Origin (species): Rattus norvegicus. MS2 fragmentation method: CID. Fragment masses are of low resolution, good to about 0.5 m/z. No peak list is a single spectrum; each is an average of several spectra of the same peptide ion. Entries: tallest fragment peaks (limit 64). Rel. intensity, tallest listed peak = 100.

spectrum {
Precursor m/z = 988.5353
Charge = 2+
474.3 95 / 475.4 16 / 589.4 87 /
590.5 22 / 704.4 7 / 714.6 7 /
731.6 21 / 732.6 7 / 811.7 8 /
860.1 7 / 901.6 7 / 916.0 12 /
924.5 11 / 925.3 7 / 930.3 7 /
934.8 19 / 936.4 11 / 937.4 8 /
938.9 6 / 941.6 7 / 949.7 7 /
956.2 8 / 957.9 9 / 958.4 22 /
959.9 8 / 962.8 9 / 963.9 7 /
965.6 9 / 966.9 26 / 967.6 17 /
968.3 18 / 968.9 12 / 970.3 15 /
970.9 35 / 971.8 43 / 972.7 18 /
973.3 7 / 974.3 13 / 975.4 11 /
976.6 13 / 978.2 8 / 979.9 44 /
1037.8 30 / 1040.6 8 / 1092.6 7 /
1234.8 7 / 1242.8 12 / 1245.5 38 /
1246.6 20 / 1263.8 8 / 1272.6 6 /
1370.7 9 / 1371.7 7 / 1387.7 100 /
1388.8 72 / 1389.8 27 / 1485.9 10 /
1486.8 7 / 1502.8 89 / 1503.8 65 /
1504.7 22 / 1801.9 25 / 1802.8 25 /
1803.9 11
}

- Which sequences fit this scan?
  - KLIGYRPLVTMDDAVER	99%

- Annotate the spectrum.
  - 1387.7: b12
- 474.3: y4
- 1502.8: b13
- 589.4: y5
- 1388.8: b12 iso1
- 1503.8: b13 iso1
- 979.9: p-H2O(2+)
- 1245.5: y11
- 1801.9: b16
- 1802.8: b16 iso1
- 590.5: y5 iso1
- 731.6: b6
- 1246.6: y11 iso1
- 475.4: y4 iso1
- 924.5: b8-NH3 or y16(2+)
- 936.4: y8
- 1485.9: b13-NH3
- 1370.7: b12-NH3
- 1040.6: b9
- 937.4: y8 iso1
- 1371.7: b12-NH3 iso1
- 732.6: b6 iso1
- 1486.8: b13-NH3 iso1
- 941.6: b8
- 901.6: b16(2+)
- 704.4: y6
- 714.6: b6-NH3
- 1272.6: b11